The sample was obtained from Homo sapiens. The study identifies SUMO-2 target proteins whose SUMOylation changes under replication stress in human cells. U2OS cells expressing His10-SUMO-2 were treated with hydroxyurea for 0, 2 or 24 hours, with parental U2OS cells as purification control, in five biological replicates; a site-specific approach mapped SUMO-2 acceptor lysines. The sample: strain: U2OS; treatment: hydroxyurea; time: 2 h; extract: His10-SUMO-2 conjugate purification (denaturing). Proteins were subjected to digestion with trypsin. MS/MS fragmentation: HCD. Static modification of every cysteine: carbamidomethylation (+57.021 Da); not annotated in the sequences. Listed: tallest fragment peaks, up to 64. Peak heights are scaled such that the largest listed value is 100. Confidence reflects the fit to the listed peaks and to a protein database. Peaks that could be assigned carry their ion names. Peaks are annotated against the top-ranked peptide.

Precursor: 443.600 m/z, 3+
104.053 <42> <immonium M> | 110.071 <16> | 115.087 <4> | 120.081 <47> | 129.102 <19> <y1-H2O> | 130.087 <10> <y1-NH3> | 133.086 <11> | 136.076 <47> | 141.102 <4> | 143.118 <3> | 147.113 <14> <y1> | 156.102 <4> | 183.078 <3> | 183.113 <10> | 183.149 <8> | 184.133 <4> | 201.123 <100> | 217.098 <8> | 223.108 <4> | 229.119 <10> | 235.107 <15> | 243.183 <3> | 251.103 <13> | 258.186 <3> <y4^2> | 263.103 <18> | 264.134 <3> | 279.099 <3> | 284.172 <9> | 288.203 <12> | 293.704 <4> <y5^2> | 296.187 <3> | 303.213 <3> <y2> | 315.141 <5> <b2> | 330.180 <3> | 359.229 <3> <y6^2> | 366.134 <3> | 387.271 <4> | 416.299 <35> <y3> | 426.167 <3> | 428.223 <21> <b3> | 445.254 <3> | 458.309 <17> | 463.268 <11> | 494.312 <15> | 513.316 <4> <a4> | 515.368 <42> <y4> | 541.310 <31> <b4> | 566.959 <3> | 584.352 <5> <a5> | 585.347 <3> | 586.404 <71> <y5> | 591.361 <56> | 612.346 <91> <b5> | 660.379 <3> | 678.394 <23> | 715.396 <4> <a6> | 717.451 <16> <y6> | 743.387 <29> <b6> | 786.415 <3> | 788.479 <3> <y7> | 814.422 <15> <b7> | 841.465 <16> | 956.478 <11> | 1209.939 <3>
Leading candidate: [Carbamyl]-DRLLAMAVIRK [confident]
PTMs: carbamylation on the N-terminus | Share of listed intensity explained: 47% | Protein match: THAP domain-containing protein 11 (THAP11, Q96EK4) | Precursor neutral mass: 1327.778 Da